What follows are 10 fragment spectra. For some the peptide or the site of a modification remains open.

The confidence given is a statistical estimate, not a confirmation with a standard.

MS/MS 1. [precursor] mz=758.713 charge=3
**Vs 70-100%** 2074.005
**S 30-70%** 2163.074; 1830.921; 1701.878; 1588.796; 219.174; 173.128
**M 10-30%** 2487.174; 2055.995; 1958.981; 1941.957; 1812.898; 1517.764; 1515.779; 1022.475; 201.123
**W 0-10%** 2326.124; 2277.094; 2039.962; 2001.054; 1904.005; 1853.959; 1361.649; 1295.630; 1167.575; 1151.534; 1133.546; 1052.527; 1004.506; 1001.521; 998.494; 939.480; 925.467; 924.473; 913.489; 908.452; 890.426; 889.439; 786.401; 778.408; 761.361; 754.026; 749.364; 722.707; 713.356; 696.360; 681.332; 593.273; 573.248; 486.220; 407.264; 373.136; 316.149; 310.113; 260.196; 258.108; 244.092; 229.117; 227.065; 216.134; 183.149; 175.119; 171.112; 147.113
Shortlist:
#1 SLDQEIARPLEN(deam)ENQEFLK - confident
Calculated mass: 2273.1176 Da
Peaks accounted for:
147.113	y1
173.128	a2
201.123	b2
229.117	internal LD
244.092	internal DQ
258.108	internal QE
260.196	y2
316.149	b3
373.136	internal DQE
407.264	y3
486.220	internal LDQE
573.248	b5
681.332	y11 2+
778.408	y6
889.439	y7-H2O
890.426	y7-NH3
1022.475	y8
1361.649	y11
1517.764	y12
1588.796	y13
1701.878	y14
1812.898	y15-H2O
1830.921	y15
1941.957	y16-NH3
1958.981	y16
2055.995	y17-H2O
2074.005	y17

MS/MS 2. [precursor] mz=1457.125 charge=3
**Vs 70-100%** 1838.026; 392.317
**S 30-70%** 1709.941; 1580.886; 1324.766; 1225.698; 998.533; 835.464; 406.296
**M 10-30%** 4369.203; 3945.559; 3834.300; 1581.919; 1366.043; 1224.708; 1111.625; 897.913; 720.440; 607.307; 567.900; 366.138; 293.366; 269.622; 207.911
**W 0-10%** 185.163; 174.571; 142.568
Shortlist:
#1 LVSYSGVLFFLKQQSQFLC(cam)LAVQEGSLVLLYDFGAGLKK with an M+3 precursor - possible
Peaks accounted for:
185.163	a2
607.307	b6
720.440	y7
835.464	y8
998.533	y9
1111.625	y10
1224.708	y11
1580.886	y15
1709.941	y16
1838.026	y17

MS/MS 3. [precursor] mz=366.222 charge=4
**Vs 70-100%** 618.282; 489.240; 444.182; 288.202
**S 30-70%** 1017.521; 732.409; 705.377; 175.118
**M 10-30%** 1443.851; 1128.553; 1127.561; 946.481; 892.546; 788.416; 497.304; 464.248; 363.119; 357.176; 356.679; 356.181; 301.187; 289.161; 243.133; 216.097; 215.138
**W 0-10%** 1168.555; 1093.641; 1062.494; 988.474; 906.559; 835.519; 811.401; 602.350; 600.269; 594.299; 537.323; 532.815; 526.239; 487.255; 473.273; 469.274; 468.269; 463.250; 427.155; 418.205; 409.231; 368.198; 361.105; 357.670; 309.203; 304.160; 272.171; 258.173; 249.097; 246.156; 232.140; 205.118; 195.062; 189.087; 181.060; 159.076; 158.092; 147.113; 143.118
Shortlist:
#1 K(me)SAPATGGVK(me)KPHR - possible
Peaks accounted for:
158.092	y1-NH3
175.118	y1
205.118	y3 2+
301.187	b3
409.231	y3
469.274	b5
497.304	y9 2+
532.815	y10 2+
537.323	y4
835.519	y7
892.546	y8

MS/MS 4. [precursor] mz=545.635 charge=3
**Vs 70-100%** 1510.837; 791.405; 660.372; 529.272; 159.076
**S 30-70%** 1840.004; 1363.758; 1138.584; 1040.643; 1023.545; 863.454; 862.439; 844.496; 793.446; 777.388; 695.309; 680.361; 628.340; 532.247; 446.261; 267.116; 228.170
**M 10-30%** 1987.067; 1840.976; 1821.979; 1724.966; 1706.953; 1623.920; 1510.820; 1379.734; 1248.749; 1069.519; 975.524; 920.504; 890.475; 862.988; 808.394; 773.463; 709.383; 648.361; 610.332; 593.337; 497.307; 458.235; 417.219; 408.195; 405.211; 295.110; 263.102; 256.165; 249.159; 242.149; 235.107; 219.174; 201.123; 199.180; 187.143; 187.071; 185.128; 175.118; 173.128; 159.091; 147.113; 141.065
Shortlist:
#1 (fo)-KVIQYLAYVASSHK - possible
#2 K(fo)VIQYLAYVASSHK - unlikely
These differ only in where the modification sits.
Peaks accounted for (best match):
147.113	y1
185.128	b3 2+
228.170	a2
249.159	b4 2+
256.165	b2
405.211	internal IQY
458.235	y4
497.307	b4
529.272	y5
610.332	y6-H2O
628.340	y6
660.372	b5
791.405	y7
844.496	b7
862.439	y8
975.524	y9
1138.584	y10
1379.734	y12

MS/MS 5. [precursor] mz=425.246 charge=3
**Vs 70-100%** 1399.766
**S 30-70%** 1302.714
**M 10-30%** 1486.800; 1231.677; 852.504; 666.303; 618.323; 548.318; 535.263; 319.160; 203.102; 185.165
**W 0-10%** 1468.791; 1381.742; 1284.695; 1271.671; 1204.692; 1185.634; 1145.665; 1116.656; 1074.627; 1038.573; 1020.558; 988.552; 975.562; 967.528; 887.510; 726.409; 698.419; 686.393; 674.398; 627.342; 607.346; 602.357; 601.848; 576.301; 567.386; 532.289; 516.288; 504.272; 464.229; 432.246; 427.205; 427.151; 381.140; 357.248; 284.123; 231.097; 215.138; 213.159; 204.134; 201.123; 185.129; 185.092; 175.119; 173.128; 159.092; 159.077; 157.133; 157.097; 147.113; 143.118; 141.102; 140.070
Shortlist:
#1 AGAVEK(me)GVPLYR - unlikely
#2 AGAVE(me)KGVPLYR - unlikely
These differ only in where the modification sits.
Peaks accounted for (best match):
175.119	y1
548.318	y4
601.848	y11 2+
627.342	b7
698.419	a8
726.409	b8
975.562	y8
1074.627	y9
1145.665	y10

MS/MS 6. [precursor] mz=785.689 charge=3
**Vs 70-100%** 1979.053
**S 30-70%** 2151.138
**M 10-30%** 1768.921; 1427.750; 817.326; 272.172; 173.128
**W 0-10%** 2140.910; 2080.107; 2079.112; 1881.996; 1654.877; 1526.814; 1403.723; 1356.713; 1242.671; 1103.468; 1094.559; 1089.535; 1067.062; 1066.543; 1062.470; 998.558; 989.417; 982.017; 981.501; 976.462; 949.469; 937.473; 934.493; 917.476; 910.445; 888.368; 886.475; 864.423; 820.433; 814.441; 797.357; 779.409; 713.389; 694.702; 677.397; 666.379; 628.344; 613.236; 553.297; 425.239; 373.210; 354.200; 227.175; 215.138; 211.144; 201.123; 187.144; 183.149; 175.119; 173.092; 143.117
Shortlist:
#1 LTGEC(cam)LK(me)C(cam)IYNTAGFYC(cam)DR - unlikely
#2 LTGE(me)C(cam)LKC(cam)IYNTAGFYC(cam)DR - unlikely
These differ only in where the modification sits.
Peaks accounted for (best match):
175.119	y1
187.144	a2
215.138	b2
613.236	y4
817.326	y6
888.368	y7
976.462	b8
989.417	y8
1062.470	y17-NH3 2+
1089.535	b9
1103.468	y9
2140.910	y17

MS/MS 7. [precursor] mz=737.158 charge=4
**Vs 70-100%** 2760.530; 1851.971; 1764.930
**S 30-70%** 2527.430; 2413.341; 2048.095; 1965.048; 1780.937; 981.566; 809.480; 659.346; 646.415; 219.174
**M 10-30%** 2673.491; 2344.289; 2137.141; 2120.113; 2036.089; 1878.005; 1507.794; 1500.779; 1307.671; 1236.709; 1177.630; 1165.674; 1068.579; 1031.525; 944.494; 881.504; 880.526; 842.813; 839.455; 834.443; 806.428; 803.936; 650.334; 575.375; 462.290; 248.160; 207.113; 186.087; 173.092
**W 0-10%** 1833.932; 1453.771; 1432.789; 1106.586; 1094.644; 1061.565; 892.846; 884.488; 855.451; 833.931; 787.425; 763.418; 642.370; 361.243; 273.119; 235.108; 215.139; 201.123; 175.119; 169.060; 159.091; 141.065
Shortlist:
#1 ANSFLGEK(me)ASAGLLGAHAAAITAYALTLTK - likely
#2 ANSFLGE(me)KASAGLLGAHAAAITAYALTLTK - unlikely
These differ only in where the modification sits.
Peaks accounted for (best match):
169.060	b2-NH3
173.092	internal TA
186.087	b2
207.113	internal SF-CO
215.139	internal IT
235.108	internal SF
248.160	y2
273.119	b3
361.243	y3
462.290	y4
575.375	y5
646.415	y6
809.480	y7
842.813	y26 3+
855.451	b18 2+
981.566	y9
1094.644	y10
1165.674	y11
1236.709	y12
1780.937	b19
1851.971	b20
1965.048	b21
2048.095	b22-H2O
2120.113	b23-NH3
2137.141	b23
2413.341	y25
2673.491	y27
2760.530	y28

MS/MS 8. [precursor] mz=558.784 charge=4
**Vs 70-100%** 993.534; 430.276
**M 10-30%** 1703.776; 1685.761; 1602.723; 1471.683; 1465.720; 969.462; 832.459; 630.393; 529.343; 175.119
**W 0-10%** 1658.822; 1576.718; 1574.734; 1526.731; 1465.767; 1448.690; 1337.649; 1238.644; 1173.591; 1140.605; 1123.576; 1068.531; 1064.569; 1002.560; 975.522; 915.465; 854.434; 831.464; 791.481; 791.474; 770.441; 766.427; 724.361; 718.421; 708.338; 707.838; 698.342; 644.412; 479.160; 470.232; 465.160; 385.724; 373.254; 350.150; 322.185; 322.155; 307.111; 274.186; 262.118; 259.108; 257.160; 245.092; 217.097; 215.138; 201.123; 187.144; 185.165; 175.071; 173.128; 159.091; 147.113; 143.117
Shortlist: no confident match

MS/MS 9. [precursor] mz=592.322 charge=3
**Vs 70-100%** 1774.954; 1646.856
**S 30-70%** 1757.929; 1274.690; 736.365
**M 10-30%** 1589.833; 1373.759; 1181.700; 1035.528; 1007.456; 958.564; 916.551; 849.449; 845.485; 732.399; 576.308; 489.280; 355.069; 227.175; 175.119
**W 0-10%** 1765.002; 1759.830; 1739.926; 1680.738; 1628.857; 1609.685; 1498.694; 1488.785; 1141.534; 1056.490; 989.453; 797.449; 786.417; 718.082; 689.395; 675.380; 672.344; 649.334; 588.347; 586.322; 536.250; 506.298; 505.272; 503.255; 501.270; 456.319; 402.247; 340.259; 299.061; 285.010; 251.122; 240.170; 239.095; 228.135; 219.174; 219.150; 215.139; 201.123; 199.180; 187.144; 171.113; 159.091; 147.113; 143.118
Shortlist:
#1 KGTDVPK(me)WISIMTER - probable
Calculated mass: 1773.9447 Da
Peaks accounted for:
159.091	imm W
175.119	y1
501.270	b5
536.250	y4
586.322	p-H2O 3+
649.334	y5
736.365	y6
786.417	y13-H2O 2+
849.449	y7
1035.528	y8
1274.690	y10
1373.759	y11
1488.785	y12
1589.833	y13
1628.857	y14-H2O
1646.856	y14
1774.954	p

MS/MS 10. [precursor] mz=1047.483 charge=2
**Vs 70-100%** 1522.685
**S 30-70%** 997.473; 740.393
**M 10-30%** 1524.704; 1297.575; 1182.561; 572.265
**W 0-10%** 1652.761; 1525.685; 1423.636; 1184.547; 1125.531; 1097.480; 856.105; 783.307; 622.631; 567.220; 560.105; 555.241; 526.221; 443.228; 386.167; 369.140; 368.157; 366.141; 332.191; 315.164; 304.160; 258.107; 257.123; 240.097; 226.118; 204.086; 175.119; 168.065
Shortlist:
#1 SVQQEPQN(deam)GGAPC(cam)PPLEER - confident
Calculated mass: 2092.9484 Da
Peaks accounted for:
175.119	y1
226.118	internal PQ
240.097	internal QE-H2O
257.123	internal QQ
258.107	internal QE
304.160	y2
315.164	b3
368.157	internal QQE-H2O
386.167	internal QQE
443.228	b4
526.221	internal PQN(deam)GGA
555.241	b5-NH3
572.265	b5
740.393	y6
997.473	y8
1097.480	b11
1125.531	y10
1182.561	y11
1297.575	y12
1522.685	y14

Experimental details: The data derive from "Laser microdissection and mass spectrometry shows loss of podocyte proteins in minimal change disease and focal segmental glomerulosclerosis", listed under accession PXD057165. Taxonomy: Homo sapiens. Observational proteomic study comparing podocyte proteins in laser-microdissected glomeruli from kidney biopsies of adults with minimal change disease and primary focal segmental glomerulosclerosis against membranous nephropathy (proteinuric control) and time-zero kidney transplant biopsies (nonproteinuric control). Each case was processed and analysed separately by label-free LC-MS/MS. Digestion protease: trypsin. MS/MS acquired on Q Exactive.